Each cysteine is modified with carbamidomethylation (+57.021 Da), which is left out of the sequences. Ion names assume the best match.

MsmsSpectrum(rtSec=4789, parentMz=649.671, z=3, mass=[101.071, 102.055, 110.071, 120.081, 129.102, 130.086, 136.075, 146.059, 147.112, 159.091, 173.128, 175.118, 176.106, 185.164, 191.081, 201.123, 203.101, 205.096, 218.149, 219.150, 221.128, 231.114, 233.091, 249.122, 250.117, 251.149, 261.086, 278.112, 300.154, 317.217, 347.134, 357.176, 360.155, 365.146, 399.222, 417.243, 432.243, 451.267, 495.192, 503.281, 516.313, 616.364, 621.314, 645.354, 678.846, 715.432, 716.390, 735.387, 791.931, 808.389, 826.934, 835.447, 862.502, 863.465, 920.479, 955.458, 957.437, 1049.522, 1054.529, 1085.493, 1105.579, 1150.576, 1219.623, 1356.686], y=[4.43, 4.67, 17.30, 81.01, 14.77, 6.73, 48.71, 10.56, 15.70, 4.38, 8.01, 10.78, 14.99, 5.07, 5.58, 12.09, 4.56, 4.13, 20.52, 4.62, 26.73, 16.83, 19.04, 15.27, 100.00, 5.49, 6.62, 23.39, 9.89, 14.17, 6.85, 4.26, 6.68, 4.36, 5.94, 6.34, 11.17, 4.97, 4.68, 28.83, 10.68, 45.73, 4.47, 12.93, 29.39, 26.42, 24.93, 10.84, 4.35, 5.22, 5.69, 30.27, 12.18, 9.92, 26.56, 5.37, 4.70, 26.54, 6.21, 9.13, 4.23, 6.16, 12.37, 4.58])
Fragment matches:
250.117: a2
120.081: F immonium
136.075: Y immonium
616.364: y6
835.447: y15²⁺
678.846: y12²⁺
503.281: y5
715.432: y7
278.112: b2
218.149: y2
110.071: H immonium
147.112: y1
129.102: y1-H2O
317.217: y3
1219.623: y11
862.502: y8
201.123: y2-NH3
432.243: y4
735.387: y13²⁺
300.154: internal IAD
1085.493: b9
347.134: b3-H2O
130.086: y1-NH3
261.086: b2-NH3
399.222: internal VIAD
826.934: y15-NH3²⁺
251.149: internal IH
451.267: internal SIIH
957.437: b8
495.192: internal HNN[Deamidated]Q
219.150: y2 M+1
1356.686: y12
101.071: Q immonium
365.146: b3
791.931: y14²⁺
357.176: internal ADVA
1105.579: y10
First choice: NYSIIHNN[Deamidated]QFVIADVAK (0.80) / NYSIIHN[Deamidated]NQFVIADVAK (0.20)
Localization is not certain.
Neutral mass: 1945.991 Da

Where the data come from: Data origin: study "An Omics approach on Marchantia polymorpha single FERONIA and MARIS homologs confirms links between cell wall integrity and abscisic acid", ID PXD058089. Sample organism: Marchantia polymorpha. Sample details: run type: fraction series; material: thallus with rhizoids; pooled conditions: Tak-1, Tak-2, Mpfer-1, Mpmri-1; extract: strong cation exchange fractionation; fraction: SCX fraction 8. Peptides were generated by digestion with trypsin. Fragmentation was carried out by HCD, with Q Exactive Plus as the instrument.